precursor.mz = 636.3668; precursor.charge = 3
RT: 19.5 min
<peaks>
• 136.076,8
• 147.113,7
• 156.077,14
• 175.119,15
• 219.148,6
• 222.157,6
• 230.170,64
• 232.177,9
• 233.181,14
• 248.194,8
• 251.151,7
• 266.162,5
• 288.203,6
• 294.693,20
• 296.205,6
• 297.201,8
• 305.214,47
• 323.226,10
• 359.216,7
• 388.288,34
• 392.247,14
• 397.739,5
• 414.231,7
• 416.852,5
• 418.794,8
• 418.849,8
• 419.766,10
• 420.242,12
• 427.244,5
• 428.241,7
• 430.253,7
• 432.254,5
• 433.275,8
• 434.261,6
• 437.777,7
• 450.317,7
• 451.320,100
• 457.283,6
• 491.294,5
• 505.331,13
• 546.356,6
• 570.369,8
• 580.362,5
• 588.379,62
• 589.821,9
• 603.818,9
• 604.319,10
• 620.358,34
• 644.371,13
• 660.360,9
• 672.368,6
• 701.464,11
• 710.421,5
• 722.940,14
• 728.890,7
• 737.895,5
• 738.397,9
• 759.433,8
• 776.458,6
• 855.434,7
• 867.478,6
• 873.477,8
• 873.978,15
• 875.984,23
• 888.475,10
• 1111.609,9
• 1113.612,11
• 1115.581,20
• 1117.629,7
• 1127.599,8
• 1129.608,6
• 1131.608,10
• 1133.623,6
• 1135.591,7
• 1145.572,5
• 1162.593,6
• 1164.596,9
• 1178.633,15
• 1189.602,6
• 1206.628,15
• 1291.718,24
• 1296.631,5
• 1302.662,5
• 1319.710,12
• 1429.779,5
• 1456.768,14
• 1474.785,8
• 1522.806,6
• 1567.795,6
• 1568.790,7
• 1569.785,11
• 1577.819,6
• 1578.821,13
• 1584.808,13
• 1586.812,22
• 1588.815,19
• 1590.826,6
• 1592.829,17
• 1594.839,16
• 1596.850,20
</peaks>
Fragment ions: y_1 = 451.32; y_2 = 588.38; intact tag = 305.21; b_3 = 620.36; a_9 = 1291.72; y_2^2 = 294.69; b_8 = 1206.63; a_8 = 1178.63; b_1 = 392.25; b_10 = 1456.77; b_2 = 505.33; y_8^2 = 644.37; b_9 = 1319.71; y_3 = 701.46; b_5-NH3 = 888.48; b_8^2 iso1 = 604.32; b_9^2 = 660.36; b_8^2 = 603.82; y_2-H2O = 570.37; b_4-NH3 = 759.43; b_10^2 = 728.89; b_7 = 1135.59; b_8-NH3 = 1189.60; b_4 = 776.46
Peptide: (+304.21)-SLDREETAIHK(+304.21)
Chance of being right: 0.99
Not ruled out: none close
Modified residues: a TMTpro tag on the N-terminus and a TMTpro tag on K11
Formula: C70[13C]14H141N19[15N]4O26
Theoretical neutral mass: 1906.0769 Da
Precursor error: +0.9 ppm
Bonds covered: 8 of 10
Observed mass: 1906.079 Da

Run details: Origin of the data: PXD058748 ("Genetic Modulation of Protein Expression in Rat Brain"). This sample is of Rattus norvegicus origin. The proteins were cleaved with trypsin. Measured on Orbitrap Fusion (HCD).